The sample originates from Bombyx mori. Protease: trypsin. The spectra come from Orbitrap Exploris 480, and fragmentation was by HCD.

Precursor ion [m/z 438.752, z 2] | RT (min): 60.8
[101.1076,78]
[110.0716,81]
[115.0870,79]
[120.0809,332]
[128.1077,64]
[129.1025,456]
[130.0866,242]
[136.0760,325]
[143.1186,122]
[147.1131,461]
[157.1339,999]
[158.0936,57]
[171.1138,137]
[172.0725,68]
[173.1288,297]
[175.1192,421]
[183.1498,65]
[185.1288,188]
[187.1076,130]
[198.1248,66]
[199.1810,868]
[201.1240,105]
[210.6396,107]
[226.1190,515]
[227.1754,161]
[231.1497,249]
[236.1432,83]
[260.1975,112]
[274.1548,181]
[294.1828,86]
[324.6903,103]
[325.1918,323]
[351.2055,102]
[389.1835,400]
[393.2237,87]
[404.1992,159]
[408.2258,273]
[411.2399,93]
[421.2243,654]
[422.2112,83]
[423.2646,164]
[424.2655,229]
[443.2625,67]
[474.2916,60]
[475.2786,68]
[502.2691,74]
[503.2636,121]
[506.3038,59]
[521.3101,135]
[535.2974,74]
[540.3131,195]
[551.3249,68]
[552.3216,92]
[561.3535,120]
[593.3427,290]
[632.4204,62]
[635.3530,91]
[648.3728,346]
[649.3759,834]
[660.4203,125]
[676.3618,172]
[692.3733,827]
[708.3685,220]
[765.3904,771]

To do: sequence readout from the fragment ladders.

Taking the precursor at m/z 438.752 with its charge of 2+, we get a neutral mass of 875.489 Da.

y series (read from the C-terminus; start 19.018, water plus a proton):
y1 147.1131: +128.0953 = K
y2 294.1828: +147.0697 = F
y3 351.2055: +57.0227 = G
y4 408.2258: +57.0203 = G
y5 521.3101: +113.0843 = L/I
y6 635.3530: +114.0429 = N
y7 692.3733: +57.0203 = G
Gap between the last y ion and the whole peptide (MH+): 184.12 = a gap (could be A + L/I, in either order)

Sequence with mass gaps: [184.12]GNLGGFK. Each L may be isoleucine.

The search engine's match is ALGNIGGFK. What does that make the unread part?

AL weighs 184.121, for the gap of 184.12.
The peptide's calculated mass is 875.487 Da.

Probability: 0.99
Ions assigned:
147.1131	y1
294.1828	y2
351.2055	y3
408.2258	y4
521.3101	y5
635.3530	y6
692.3733	y7
185.1288	b2
129.1025	y1-H2O
130.0866	y1-NH3
157.1339	a2
101.1076	imm(K)
120.0809	imm(F)